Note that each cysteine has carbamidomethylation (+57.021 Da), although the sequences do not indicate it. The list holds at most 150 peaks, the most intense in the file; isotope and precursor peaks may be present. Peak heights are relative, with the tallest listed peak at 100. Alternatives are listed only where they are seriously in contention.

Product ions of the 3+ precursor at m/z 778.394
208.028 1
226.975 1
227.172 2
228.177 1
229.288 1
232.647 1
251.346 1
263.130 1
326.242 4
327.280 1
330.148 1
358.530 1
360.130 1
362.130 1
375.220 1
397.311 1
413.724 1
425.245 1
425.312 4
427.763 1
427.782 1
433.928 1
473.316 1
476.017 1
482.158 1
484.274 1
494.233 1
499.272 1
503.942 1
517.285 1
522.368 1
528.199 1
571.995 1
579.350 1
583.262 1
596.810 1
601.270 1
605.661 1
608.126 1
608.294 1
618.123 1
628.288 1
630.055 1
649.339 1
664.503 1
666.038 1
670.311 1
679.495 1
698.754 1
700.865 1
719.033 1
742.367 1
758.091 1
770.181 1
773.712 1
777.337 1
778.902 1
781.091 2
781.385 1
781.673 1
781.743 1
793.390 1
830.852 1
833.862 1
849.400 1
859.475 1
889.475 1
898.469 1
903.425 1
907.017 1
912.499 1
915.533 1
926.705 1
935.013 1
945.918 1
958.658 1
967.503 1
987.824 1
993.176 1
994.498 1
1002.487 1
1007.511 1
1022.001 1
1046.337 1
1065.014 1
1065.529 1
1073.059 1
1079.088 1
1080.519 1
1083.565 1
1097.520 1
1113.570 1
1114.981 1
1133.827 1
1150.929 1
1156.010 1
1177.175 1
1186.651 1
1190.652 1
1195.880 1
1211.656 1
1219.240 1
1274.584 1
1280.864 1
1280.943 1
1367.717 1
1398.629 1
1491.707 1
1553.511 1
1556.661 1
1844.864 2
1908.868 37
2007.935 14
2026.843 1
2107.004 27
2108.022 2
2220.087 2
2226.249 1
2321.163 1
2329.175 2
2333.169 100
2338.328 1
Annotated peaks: y16 at 1908.868 | y17 at 2007.935 | y18 at 2107.004 | y19 at 2220.087 | b3 at 326.242 | b4 at 425.312 | b5 at 522.368 | y12-17 at 1491.707 | y16-64 at 1844.864 | prec at 2333.169 | y18+i at 2108.022
Possible sequences: {"LLVVPMDGSHWFTM(+15.99)QTVVEK": 0.45, "LLVVPM(+15.99)DGSHWFTMQTVVEK": 0.15}
Positional isomers that this scan does not fully resolve.
Precursor neutral mass: 2332.160 Da

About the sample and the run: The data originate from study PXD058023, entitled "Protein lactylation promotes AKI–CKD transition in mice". Material from Mus musculus was analysed. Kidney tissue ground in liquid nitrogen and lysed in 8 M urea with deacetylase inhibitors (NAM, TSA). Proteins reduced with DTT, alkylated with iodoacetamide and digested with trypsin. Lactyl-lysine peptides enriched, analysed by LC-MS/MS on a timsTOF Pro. Recorded for this sample: material: kidney. Proteins were subjected to digestion with trypsin. The mass spectrometer was timsTOF Pro. Charge deconvolution was applied to those fragments whose charge was readable.